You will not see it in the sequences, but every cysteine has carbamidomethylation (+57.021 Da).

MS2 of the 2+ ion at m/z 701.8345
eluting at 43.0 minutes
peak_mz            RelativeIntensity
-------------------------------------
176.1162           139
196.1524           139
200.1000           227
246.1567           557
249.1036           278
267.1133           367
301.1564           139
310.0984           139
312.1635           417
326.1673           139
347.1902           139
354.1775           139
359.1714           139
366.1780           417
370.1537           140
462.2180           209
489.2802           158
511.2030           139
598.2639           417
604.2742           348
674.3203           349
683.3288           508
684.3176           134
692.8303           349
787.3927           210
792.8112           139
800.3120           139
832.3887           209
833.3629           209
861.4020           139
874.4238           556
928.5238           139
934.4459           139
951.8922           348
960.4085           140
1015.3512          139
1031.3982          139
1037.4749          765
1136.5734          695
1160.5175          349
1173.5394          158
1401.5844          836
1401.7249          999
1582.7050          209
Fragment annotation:
674.3203	y6
787.3927	y7
874.4238	y8
1037.4749	y9
1136.5734	y10
267.1133	b2
366.1780	b3
598.2639	b5-H2O
462.2180	b8-H2O++
692.8303	parent-H2O++
Putative peptide: EHVYSLPDSAER
Estimated confidence: 0.90
Alternative assignments: nothing close
Modifications: none | Mass error: +1.4 ppm | Matched intensity: 34% | Bond coverage: 5 of 11 | Source protein: Programmed cell death 6-interacting protein (D915_006038, A0A4E0RX62) | Protein positions: 367-378 | Precursor neutral mass: 1401.654 Da | Order not fixed by the main ion series: E1-H2, P7-R12

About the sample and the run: Derived from Fasciola hepatica. The protein sample was treated with trypsin for digestion.